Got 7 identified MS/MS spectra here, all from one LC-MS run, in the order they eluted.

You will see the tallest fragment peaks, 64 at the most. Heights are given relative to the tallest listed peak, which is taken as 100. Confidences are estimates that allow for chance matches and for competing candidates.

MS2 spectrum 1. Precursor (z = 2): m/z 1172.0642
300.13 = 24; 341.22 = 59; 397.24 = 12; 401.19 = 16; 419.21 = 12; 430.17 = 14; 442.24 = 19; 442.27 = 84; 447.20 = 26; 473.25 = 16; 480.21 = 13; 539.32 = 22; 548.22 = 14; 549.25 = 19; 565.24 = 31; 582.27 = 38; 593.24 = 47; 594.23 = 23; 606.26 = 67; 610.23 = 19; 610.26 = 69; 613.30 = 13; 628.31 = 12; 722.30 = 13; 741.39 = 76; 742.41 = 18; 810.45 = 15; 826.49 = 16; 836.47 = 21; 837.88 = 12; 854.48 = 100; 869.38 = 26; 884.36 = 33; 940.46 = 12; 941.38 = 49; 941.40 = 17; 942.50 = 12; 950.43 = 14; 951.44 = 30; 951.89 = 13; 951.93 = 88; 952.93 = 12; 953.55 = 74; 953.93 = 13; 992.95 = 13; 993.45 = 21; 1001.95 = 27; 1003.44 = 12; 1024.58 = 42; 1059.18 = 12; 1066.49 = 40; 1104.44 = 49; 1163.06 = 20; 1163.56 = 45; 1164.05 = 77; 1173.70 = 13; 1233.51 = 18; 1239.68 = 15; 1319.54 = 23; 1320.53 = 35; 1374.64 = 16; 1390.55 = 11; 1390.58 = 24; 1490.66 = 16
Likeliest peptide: LVKTPMALVASQYGYDGNMER (90%)
Theoretical neutral mass: 2342.1399 Da
Share of listed intensity explained: 29%
Bonds covered: 9 of 20
Precursor neutral mass: 2342.114 Da
Residues the ladder does not order: L1-K3, P5-V9, S11-Q12, Y15-D16, N18-R21
Peak labels:
300.13 = 24 = none; 341.22 = 59 = none; 397.24 = 12 = none; 401.19 = 16 = internal-TPMA; 419.21 = 12 = none; 430.17 = 14 = none; 442.24 = 19 = none; 442.27 = 84 = none; 447.20 = 26 = none; 473.25 = 16 = none; 480.21 = 13 = none; 539.32 = 22 = none; 548.22 = 14 = none; 549.25 = 19 = y4; 565.24 = 31 = none; 582.27 = 38 = none; 593.24 = 47 = none; 594.23 = 23 = none; 606.26 = 67 = y5; 610.23 = 19 = none; 610.26 = 69 = none; 613.30 = 13 = none; 628.31 = 12 = none; 722.30 = 13 = none; 741.39 = 76 = none; 742.41 = 18 = none; 810.45 = 15 = none; 826.49 = 16 = none; 836.47 = 21 = none; 837.88 = 12 = none; 854.48 = 100 = none; 869.38 = 26 = none; 884.36 = 33 = y7; 940.46 = 12 = none; 941.38 = 49 = y8; 941.40 = 17 = none; 942.50 = 12 = none; 950.43 = 14 = none; 951.44 = 30 = y17^2; 951.89 = 13 = none; 951.93 = 88 = none; 952.93 = 12 = none; 953.55 = 74 = none; 953.93 = 13 = none; 992.95 = 13 = y18-H2O^2; 993.45 = 21 = y18-NH3^2; 1001.95 = 27 = y18^2; 1003.44 = 12 = none; 1024.58 = 42 = none; 1059.18 = 12 = none; 1066.49 = 40 = none; 1104.44 = 49 = y9; 1163.06 = 20 = precursor-H2O^2; 1163.56 = 45 = precursor-NH3^2; 1164.05 = 77 = precursor-NH3^2 iso1; 1173.70 = 13 = none; 1233.51 = 18 = none; 1239.68 = 15 = none; 1319.54 = 23 = y11; 1320.53 = 35 = y11 iso1; 1374.64 = 16 = none; 1390.55 = 11 = none; 1390.58 = 24 = y12; 1490.66 = 16 = none

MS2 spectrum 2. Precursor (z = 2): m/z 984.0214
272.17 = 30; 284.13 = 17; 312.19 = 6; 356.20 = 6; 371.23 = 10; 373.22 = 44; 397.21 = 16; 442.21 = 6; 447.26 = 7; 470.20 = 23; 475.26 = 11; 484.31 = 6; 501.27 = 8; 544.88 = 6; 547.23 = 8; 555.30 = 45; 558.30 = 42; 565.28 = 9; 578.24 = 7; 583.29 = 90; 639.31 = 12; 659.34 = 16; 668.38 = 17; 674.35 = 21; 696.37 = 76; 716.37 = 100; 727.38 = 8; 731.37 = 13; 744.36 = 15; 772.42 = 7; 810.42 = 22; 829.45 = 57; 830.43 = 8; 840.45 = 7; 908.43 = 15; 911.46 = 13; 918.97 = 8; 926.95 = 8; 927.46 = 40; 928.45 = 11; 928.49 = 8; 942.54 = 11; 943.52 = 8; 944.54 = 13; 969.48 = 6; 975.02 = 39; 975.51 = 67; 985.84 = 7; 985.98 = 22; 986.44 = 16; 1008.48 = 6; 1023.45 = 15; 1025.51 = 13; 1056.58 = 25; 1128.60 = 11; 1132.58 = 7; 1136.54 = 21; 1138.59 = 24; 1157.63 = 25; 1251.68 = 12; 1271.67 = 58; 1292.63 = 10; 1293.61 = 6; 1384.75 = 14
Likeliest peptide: LPDAWLNTNILGTGQPTR (99%)
Theoretical neutral mass: 1966.0272 Da
Share of listed intensity explained: 70%
Bonds covered: 13 of 17
Precursor neutral mass: 1966.028 Da
Residues the ladder does not order: P2-A4, P16-R18
Peak labels:
272.17 = 30 = none; 284.13 = 17 = none; 312.19 = 6 = none; 356.20 = 6 = y3-NH3; 371.23 = 10 = none; 373.22 = 44 = y3; 397.21 = 16 = b4; 442.21 = 6 = none; 447.26 = 7 = none; 470.20 = 23 = internal-PDAW; 475.26 = 11 = none; 484.31 = 6 = none; 501.27 = 8 = y4; 544.88 = 6 = none; 547.23 = 8 = none; 555.30 = 45 = a5; 558.30 = 42 = y5; 565.28 = 9 = b5-H2O; 578.24 = 7 = none; 583.29 = 90 = b5; 639.31 = 12 = none; 659.34 = 16 = y6; 668.38 = 17 = a6; 674.35 = 21 = none; 696.37 = 76 = b6; 716.37 = 100 = y7; 727.38 = 8 = none; 731.37 = 13 = none; 744.36 = 15 = none; 772.42 = 7 = none; 810.42 = 22 = b7; 829.45 = 57 = y8; 830.43 = 8 = none; 840.45 = 7 = none; 908.43 = 15 = none; 911.46 = 13 = b8; 918.97 = 8 = y17-NH3^2; 926.95 = 8 = none; 927.46 = 40 = y17^2; 928.45 = 11 = none; 928.49 = 8 = none; 942.54 = 11 = y9; 943.52 = 8 = none; 944.54 = 13 = none; 969.48 = 6 = none; 975.02 = 39 = precursor-H2O^2; 975.51 = 67 = precursor-NH3^2; 985.84 = 7 = none; 985.98 = 22 = none; 986.44 = 16 = none; 1008.48 = 6 = b9-NH3; 1023.45 = 15 = none; 1025.51 = 13 = b9; 1056.58 = 25 = y10; 1128.60 = 11 = none; 1132.58 = 7 = none; 1136.54 = 21 = none; 1138.59 = 24 = b10; 1157.63 = 25 = y11; 1251.68 = 12 = b11; 1271.67 = 58 = y12; 1292.63 = 10 = none; 1293.61 = 6 = none; 1384.75 = 14 = y13

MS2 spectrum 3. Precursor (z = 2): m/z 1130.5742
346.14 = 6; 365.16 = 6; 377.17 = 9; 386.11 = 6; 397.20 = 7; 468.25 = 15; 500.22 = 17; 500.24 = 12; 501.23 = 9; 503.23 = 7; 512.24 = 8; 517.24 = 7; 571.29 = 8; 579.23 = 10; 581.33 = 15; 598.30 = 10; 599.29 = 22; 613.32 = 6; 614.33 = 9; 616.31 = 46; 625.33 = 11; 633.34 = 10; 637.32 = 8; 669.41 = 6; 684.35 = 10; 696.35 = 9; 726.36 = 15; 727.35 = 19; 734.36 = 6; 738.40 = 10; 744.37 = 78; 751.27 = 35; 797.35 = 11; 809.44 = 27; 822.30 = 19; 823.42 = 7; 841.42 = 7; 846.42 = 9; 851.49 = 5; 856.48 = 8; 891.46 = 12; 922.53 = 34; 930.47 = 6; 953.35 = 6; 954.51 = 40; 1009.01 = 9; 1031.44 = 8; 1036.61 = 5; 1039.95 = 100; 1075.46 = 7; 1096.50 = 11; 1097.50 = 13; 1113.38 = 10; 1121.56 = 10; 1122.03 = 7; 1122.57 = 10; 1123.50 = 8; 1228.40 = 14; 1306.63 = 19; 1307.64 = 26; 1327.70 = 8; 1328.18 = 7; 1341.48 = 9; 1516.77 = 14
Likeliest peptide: LMSANVQPIPIGLEC[Carbamidomethyl]FIDDK (90%)
Theoretical neutral mass: 2259.1279 Da
Share of listed intensity explained: 41%
Bonds covered: 9 of 19
Precursor neutral mass: 2259.134 Da
Residues the ladder does not order: L1-N5, P10-I11, G12-E14, F16-I17, D18-K20
Peak labels:
346.14 = 6 = none; 365.16 = 6 = none; 377.17 = 9 = y3; 386.11 = 6 = none; 397.20 = 7 = none; 468.25 = 15 = none; 500.22 = 17 = b5-NH3; 500.24 = 12 = none; 501.23 = 9 = none; 503.23 = 7 = none; 512.24 = 8 = none; 517.24 = 7 = b5; 571.29 = 8 = none; 579.23 = 10 = none; 581.33 = 15 = none; 598.30 = 10 = b6-H2O; 599.29 = 22 = b6-NH3; 613.32 = 6 = none; 614.33 = 9 = none; 616.31 = 46 = b6; 625.33 = 11 = none; 633.34 = 10 = none; 637.32 = 8 = y5; 669.41 = 6 = none; 684.35 = 10 = none; 696.35 = 9 = none; 726.36 = 15 = b7-H2O; 727.35 = 19 = b7-NH3; 734.36 = 6 = none; 738.40 = 10 = none; 744.37 = 78 = b7; 751.27 = 35 = none; 797.35 = 11 = y6; 809.44 = 27 = none; 822.30 = 19 = none; 823.42 = 7 = b8-H2O; 841.42 = 7 = b8; 846.42 = 9 = none; 851.49 = 5 = none; 856.48 = 8 = none; 891.46 = 12 = none; 922.53 = 34 = none; 930.47 = 6 = none; 953.35 = 6 = none; 954.51 = 40 = b9; 1009.01 = 9 = none; 1031.44 = 8 = none; 1036.61 = 5 = none; 1039.95 = 100 = none; 1075.46 = 7 = none; 1096.50 = 11 = y9; 1097.50 = 13 = y9 iso1; 1113.38 = 10 = none; 1121.56 = 10 = precursor-H2O^2; 1122.03 = 7 = none; 1122.57 = 10 = none; 1123.50 = 8 = none; 1228.40 = 14 = none; 1306.63 = 19 = y11; 1307.64 = 26 = y11 iso1; 1327.70 = 8 = none; 1328.18 = 7 = none; 1341.48 = 9 = none; 1516.77 = 14 = y13

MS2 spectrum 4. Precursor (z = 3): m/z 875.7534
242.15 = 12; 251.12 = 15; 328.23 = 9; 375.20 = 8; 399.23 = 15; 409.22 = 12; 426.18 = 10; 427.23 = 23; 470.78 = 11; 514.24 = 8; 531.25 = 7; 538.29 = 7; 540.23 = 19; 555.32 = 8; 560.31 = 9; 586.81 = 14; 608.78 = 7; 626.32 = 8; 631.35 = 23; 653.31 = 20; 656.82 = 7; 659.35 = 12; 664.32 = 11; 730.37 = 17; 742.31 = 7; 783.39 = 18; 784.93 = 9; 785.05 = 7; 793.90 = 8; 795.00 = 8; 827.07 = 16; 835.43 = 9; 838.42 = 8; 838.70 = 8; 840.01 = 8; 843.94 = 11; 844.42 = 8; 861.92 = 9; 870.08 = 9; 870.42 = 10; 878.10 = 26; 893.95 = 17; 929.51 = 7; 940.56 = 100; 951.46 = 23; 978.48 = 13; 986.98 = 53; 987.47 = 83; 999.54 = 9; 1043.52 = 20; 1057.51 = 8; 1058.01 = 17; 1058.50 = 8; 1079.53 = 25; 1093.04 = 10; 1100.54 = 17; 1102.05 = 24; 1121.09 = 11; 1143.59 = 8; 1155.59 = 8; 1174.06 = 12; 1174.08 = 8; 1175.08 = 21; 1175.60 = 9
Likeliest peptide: FMFNIADGGFTELHSLWLNEQR (90%)
Theoretical neutral mass: 2624.2482 Da
Share of listed intensity explained: 30%
Bonds covered: 7 of 21
Precursor neutral mass: 2624.238 Da
Residues the ladder does not order: F1-M2, G8-W17, L18-R22
Peak labels:
242.15 = 12 = none; 251.12 = 15 = none; 328.23 = 9 = none; 375.20 = 8 = internal-FNI; 399.23 = 15 = none; 409.22 = 12 = none; 426.18 = 10 = b3; 427.23 = 23 = none; 470.78 = 11 = none; 514.24 = 8 = none; 531.25 = 7 = none; 538.29 = 7 = none; 540.23 = 19 = b4; 555.32 = 8 = none; 560.31 = 9 = none; 586.81 = 14 = none; 608.78 = 7 = none; 626.32 = 8 = none; 631.35 = 23 = none; 653.31 = 20 = b5; 656.82 = 7 = none; 659.35 = 12 = y5; 664.32 = 11 = none; 730.37 = 17 = none; 742.31 = 7 = none; 783.39 = 18 = none; 784.93 = 9 = none; 785.05 = 7 = none; 793.90 = 8 = none; 795.00 = 8 = none; 827.07 = 16 = none; 835.43 = 9 = none; 838.42 = 8 = none; 838.70 = 8 = none; 840.01 = 8 = none; 843.94 = 11 = none; 844.42 = 8 = none; 861.92 = 9 = none; 870.08 = 9 = precursor-NH3^3; 870.42 = 10 = none; 878.10 = 26 = none; 893.95 = 17 = y15^2; 929.51 = 7 = none; 940.56 = 100 = none; 951.46 = 23 = y16^2; 978.48 = 13 = none; 986.98 = 53 = y17^2; 987.47 = 83 = y17^2 iso1; 999.54 = 9 = none; 1043.52 = 20 = y18^2; 1057.51 = 8 = none; 1058.01 = 17 = none; 1058.50 = 8 = none; 1079.53 = 25 = none; 1093.04 = 10 = none; 1100.54 = 17 = y19^2; 1102.05 = 24 = none; 1121.09 = 11 = none; 1143.59 = 8 = none; 1155.59 = 8 = none; 1174.06 = 12 = none; 1174.08 = 8 = y20^2; 1175.08 = 21 = none; 1175.60 = 9 = none
Likely co-fragmented peptide: TSIQEQEELSSLLQVPIVAGTINR, 3+, precursor 875.81. Ions: 560.31 y5, 631.35 y6, 940.56 y9, 1058.50 b9

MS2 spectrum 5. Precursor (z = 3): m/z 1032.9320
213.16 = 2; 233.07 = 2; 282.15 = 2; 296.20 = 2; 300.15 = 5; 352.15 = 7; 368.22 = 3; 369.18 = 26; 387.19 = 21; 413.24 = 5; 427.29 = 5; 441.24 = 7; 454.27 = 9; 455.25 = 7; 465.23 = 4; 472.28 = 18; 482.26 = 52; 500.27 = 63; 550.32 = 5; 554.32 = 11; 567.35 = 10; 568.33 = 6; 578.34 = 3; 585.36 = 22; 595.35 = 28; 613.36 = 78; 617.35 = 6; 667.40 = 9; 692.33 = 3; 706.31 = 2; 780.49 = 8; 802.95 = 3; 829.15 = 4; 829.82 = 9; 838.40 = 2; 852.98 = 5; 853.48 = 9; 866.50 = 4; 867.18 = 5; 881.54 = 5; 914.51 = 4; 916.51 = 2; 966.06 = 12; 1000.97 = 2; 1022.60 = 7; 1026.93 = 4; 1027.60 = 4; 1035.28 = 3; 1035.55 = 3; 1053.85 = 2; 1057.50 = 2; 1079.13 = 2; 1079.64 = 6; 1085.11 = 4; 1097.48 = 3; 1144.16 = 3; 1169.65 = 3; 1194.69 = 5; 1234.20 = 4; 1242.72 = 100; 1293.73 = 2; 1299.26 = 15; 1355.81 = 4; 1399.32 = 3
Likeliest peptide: GELSLIPTELIILTPTLHQLPSLHYGLK (90%)
Theoretical neutral mass: 3095.7635 Da
Share of listed intensity explained: 79%
Bonds covered: 11 of 27
Precursor neutral mass: 3095.774 Da
Residues the ladder does not order: G1-L3, P7-E9, T14-Q19, P21-L23, H24-K28
Peak labels:
213.16 = 2 = none; 233.07 = 2 = none; 282.15 = 2 = b3-H2O; 296.20 = 2 = none; 300.15 = 5 = b3; 352.15 = 7 = none; 368.22 = 3 = none; 369.18 = 26 = b4-H2O; 387.19 = 21 = b4; 413.24 = 5 = internal-LTPT; 427.29 = 5 = internal-LSLI; 441.24 = 7 = none; 454.27 = 9 = none; 455.25 = 7 = none; 465.23 = 4 = none; 472.28 = 18 = a5; 482.26 = 52 = b5-H2O; 500.27 = 63 = b5; 550.32 = 5 = none; 554.32 = 11 = internal-PTELI; 567.35 = 10 = none; 568.33 = 6 = none; 578.34 = 3 = none; 585.36 = 22 = a6; 595.35 = 28 = b6-H2O; 613.36 = 78 = b6; 617.35 = 6 = y5; 667.40 = 9 = internal-PTELII; 692.33 = 3 = none; 706.31 = 2 = none; 780.49 = 8 = none; 802.95 = 3 = none; 829.15 = 4 = none; 829.82 = 9 = none; 838.40 = 2 = none; 852.98 = 5 = y15^2; 853.48 = 9 = y15^2 iso1; 866.50 = 4 = none; 867.18 = 5 = none; 881.54 = 5 = none; 914.51 = 4 = y8; 916.51 = 2 = none; 966.06 = 12 = y17^2; 1000.97 = 2 = none; 1022.60 = 7 = y18^2; 1026.93 = 4 = precursor-H2O^3; 1027.60 = 4 = y9; 1035.28 = 3 = none; 1035.55 = 3 = none; 1053.85 = 2 = none; 1057.50 = 2 = none; 1079.13 = 2 = y19^2; 1079.64 = 6 = y19^2 iso1; 1085.11 = 4 = none; 1097.48 = 3 = none; 1144.16 = 3 = none; 1169.65 = 3 = none; 1194.69 = 5 = none; 1234.20 = 4 = y22-NH3^2; 1242.72 = 100 = y22^2; 1293.73 = 2 = none; 1299.26 = 15 = y23^2; 1355.81 = 4 = y24^2; 1399.32 = 3 = y25^2

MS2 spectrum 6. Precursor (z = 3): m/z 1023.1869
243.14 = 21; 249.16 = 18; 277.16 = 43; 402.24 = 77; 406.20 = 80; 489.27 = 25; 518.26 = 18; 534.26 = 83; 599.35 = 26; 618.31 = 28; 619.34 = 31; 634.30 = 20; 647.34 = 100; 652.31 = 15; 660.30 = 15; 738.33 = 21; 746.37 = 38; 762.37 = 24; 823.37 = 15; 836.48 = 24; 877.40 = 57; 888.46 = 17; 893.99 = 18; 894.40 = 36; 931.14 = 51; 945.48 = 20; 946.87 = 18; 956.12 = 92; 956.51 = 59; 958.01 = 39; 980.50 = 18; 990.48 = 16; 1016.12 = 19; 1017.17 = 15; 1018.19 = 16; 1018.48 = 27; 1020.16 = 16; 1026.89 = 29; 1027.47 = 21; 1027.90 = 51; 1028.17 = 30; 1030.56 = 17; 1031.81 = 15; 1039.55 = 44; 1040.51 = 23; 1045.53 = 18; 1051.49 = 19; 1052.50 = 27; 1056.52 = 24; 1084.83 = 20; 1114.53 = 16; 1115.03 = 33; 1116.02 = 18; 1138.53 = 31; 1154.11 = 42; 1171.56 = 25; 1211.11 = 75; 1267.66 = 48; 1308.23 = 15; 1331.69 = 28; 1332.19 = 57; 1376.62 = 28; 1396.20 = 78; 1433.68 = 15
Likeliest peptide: YIEQIDDLYEDFNVIKLPLLDDEVR (99%)
Theoretical neutral mass: 3066.5437 Da
Share of listed intensity explained: 49%
Bonds covered: 12 of 24
Precursor neutral mass: 3066.539 Da
Residues the ladder does not order: Y1-I2, E10-I15, K16-L17, P18-L19, L20-D21, D22-R25
Peak labels:
243.14 = 21 = internal-IE; 249.16 = 18 = a2; 277.16 = 43 = b2; 402.24 = 77 = none; 406.20 = 80 = b3; 489.27 = 25 = none; 518.26 = 18 = y4; 534.26 = 83 = b4; 599.35 = 26 = y10^2; 618.31 = 28 = none; 619.34 = 31 = none; 634.30 = 20 = none; 647.34 = 100 = b5; 652.31 = 15 = none; 660.30 = 15 = none; 738.33 = 21 = none; 746.37 = 38 = y6; 762.37 = 24 = b6; 823.37 = 15 = none; 836.48 = 24 = none; 877.40 = 57 = b7; 888.46 = 17 = none; 893.99 = 18 = none; 894.40 = 36 = none; 931.14 = 51 = y23^3; 945.48 = 20 = none; 946.87 = 18 = none; 956.12 = 92 = none; 956.51 = 59 = y8; 958.01 = 39 = y16^2; 980.50 = 18 = none; 990.48 = 16 = b8; 1016.12 = 19 = none; 1017.17 = 15 = none; 1018.19 = 16 = none; 1018.48 = 27 = none; 1020.16 = 16 = none; 1026.89 = 29 = none; 1027.47 = 21 = none; 1027.90 = 51 = none; 1028.17 = 30 = none; 1030.56 = 17 = none; 1031.81 = 15 = none; 1039.55 = 44 = y17^2; 1040.51 = 23 = none; 1045.53 = 18 = none; 1051.49 = 19 = none; 1052.50 = 27 = none; 1056.52 = 24 = b17^2; 1084.83 = 20 = none; 1114.53 = 16 = none; 1115.03 = 33 = none; 1116.02 = 18 = none; 1138.53 = 31 = none; 1154.11 = 42 = none; 1171.56 = 25 = none; 1211.11 = 75 = y20^2; 1267.66 = 48 = y21^2; 1308.23 = 15 = none; 1331.69 = 28 = y22^2; 1332.19 = 57 = y22^2 iso1; 1376.62 = 28 = none; 1396.20 = 78 = y23^2; 1433.68 = 15 = none

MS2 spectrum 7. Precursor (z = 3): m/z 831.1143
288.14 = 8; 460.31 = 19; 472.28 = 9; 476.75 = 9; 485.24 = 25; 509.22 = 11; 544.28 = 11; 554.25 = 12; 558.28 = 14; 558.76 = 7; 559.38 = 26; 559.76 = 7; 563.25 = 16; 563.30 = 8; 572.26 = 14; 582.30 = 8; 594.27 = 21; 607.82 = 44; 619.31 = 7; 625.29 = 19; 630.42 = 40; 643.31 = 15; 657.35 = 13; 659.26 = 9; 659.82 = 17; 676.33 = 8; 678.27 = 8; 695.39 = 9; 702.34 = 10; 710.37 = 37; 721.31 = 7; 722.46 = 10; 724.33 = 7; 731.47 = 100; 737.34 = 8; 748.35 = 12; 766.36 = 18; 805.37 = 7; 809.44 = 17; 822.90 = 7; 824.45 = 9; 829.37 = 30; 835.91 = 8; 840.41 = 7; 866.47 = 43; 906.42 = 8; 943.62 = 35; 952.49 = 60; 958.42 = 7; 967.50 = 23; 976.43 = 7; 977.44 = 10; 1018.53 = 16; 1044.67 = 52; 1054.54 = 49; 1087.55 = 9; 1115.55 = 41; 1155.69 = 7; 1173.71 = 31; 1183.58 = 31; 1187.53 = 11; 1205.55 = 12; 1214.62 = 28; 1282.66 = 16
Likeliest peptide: AVQDASAGDFATAIETLVTAVSLIK (90%)
Theoretical neutral mass: 2490.3217 Da
Share of listed intensity explained: 35%
Bonds covered: 11 of 24
Precursor neutral mass: 2490.321 Da
Residues the ladder does not order: A1-A5, G8-A13, L17-V18, S22-K25
Peak labels:
288.14 = 8 = none; 460.31 = 19 = y4; 472.28 = 9 = none; 476.75 = 9 = none; 485.24 = 25 = b5; 509.22 = 11 = none; 544.28 = 11 = none; 554.25 = 12 = b6-H2O; 558.28 = 14 = none; 558.76 = 7 = none; 559.38 = 26 = y5; 559.76 = 7 = none; 563.25 = 16 = none; 563.30 = 8 = none; 572.26 = 14 = b6; 582.30 = 8 = none; 594.27 = 21 = none; 607.82 = 44 = none; 619.31 = 7 = none; 625.29 = 19 = b7-H2O; 630.42 = 40 = y6; 643.31 = 15 = b7; 657.35 = 13 = none; 659.26 = 9 = none; 659.82 = 17 = none; 676.33 = 8 = none; 678.27 = 8 = none; 695.39 = 9 = none; 702.34 = 10 = none; 710.37 = 37 = none; 721.31 = 7 = none; 722.46 = 10 = none; 724.33 = 7 = none; 731.47 = 100 = y7; 737.34 = 8 = none; 748.35 = 12 = none; 766.36 = 18 = none; 805.37 = 7 = none; 809.44 = 17 = none; 822.90 = 7 = none; 824.45 = 9 = none; 829.37 = 30 = none; 835.91 = 8 = none; 840.41 = 7 = none; 866.47 = 43 = none; 906.42 = 8 = none; 943.62 = 35 = y9; 952.49 = 60 = none; 958.42 = 7 = none; 967.50 = 23 = none; 976.43 = 7 = none; 977.44 = 10 = none; 1018.53 = 16 = none; 1044.67 = 52 = y10; 1054.54 = 49 = none; 1087.55 = 9 = none; 1115.55 = 41 = none; 1155.69 = 7 = y11-H2O; 1173.71 = 31 = y11; 1183.58 = 31 = none; 1187.53 = 11 = b13-H2O; 1205.55 = 12 = b13; 1214.62 = 28 = none; 1282.66 = 16 = none

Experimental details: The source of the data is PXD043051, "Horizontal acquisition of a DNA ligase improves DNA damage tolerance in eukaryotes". Source organism: Adineta vaga. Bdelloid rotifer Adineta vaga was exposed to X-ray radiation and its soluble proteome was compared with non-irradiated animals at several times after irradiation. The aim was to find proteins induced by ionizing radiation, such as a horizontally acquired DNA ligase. Soluble protein extraction by Dounce lysis, dialysis, FASP tryptic digestion, nanoUHPLC (C18 25 cm) on timsTOF Pro (Bruker) nanoLC-MS/MS. Experimental condition: material: whole animal soluble protein extract. The digest was prepared with trypsin. Run on timsTOF Pro.